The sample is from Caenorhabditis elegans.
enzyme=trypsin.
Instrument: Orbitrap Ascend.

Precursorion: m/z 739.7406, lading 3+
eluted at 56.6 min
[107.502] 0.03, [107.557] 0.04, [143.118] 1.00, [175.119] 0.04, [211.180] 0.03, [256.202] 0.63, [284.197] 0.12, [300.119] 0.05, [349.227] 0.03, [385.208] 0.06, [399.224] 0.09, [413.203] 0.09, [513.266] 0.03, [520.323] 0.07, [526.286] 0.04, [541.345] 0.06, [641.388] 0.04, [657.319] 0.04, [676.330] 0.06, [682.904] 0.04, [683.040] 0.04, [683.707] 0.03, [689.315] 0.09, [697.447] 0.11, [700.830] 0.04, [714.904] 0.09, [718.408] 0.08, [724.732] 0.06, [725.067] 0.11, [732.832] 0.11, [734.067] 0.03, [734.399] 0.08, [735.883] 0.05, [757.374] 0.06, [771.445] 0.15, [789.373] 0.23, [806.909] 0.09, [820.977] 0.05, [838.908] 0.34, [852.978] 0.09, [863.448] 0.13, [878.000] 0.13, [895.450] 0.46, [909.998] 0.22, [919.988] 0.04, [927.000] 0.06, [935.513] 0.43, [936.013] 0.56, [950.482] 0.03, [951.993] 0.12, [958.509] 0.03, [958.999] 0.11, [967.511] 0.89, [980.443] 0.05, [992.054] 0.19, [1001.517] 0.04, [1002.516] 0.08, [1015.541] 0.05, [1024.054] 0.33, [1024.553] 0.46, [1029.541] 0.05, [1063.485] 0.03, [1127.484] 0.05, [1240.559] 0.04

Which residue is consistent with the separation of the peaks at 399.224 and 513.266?
Gap of 114.042 observed, consistent with residue mass 114.043 for asparagine (N).

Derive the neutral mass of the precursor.
The m/z less the proton mass (1.00728), all multiplied by 3, is 2216.200 Da.

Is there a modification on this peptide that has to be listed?
Yes. The peptide carries the following: carbamidomethylation on the N-terminus and oxidation on M7.

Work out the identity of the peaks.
[(175.119, "y1"), (541.345, "y5"), (697.447, "y6"), (349.227, "y6^2+"), (520.323, "y9^2+"), (641.388, "y11^2+"), (714.904, "y12^2+"), (771.445, "y13^2+"), (852.978, "y14^2+"), (909.998, "y15^2+"), (967.511, "y16^2+"), (1024.054, "y17^2+"), (683.040, "y17^3+"), (284.197, "b2"), (399.224, "b3"), (513.266, "b4"), (676.330, "b5"), (682.904, "y12-CH4SO^2+"), (820.977, "y14-CH4SO^2+"), (878.000, "y15-CH4SO^2+"), (935.513, "y16-CH4SO^2+"), (958.509, "y16-H2O^2+"), (958.999, "y16-NH3^2+"), (992.054, "y17-CH4SO^2+"), (1015.541, "y17-NH3^2+"), (143.118, "a1"), (256.202, "a2"), (718.408, "precursor-CH4SO^3+"), (734.067, "precursor-NH3^3+"), (734.399, "precursor-NH3^3+ iso1"), (936.013, "y16-CH4SO^2+ iso1"), (1024.553, "y17^2+ iso1")]

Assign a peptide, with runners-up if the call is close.
(cam)-ILDNYLM(ox)LEVKDRPVIGR (85%)